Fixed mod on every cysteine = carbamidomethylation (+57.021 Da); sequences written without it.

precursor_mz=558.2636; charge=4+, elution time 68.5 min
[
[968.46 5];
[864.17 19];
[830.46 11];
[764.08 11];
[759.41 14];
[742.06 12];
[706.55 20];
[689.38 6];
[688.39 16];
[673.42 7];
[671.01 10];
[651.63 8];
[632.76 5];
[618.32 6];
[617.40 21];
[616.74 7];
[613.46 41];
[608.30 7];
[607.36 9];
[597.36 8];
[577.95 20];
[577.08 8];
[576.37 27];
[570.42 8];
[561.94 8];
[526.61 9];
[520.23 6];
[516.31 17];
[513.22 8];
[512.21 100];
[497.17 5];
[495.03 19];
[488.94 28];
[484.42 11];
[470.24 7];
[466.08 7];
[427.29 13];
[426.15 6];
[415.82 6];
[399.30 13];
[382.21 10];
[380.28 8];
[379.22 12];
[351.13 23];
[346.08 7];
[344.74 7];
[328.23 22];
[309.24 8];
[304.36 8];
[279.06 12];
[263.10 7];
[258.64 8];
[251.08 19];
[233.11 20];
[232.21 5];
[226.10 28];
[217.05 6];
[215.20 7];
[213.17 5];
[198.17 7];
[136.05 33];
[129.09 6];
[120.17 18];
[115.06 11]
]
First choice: YDPQPFHLSDEAAAATHFGR
How sure: 0.99
Close rivals: none
PTMs: none
Monoisotopic mass: 2229.0239 Da
Error: +0.6 ppm
Share of listed intensity explained: 37%
Backbone bonds with an ion: 12 of 19
Protein: MaoC family dehydratase (N4G62_15935, A0ABU5LUA8)
Location: 32-51
Order not shown by the fragments: Y1-D2, P3-Q4, P5-F6, S9-A12, G19-R20
What each peak is: imm F 120.17, imm Y 136.05, y2-17 215.20, y2 232.21, a2 251.08, y4^2+ 258.64, b2 279.06, y5^2+ 309.24, y6^2+ 344.74, y3 379.22, y8^2+ 415.82, y14^3+ 495.03, y4 516.31, y16^3+ 576.37, y12^2+ 616.74, y5 617.40, y5 M+1 618.32, y13^2+ 673.42, y6 688.39, y6 M+1 689.38, y14^2+ 742.06, y7 759.41, y8 830.46, y16^2+ 864.17

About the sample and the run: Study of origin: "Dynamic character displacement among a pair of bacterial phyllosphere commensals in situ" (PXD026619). Species in the dataset: Rhizobium sp. Leaf68 and Sphingomonas sp. Leaf257. Protease used: trypsin. The peptide ions were fragmented by HCD; the mass spectrometer was Orbitrap Fusion. Expect fragment mass errors of up to 0.5 m/z.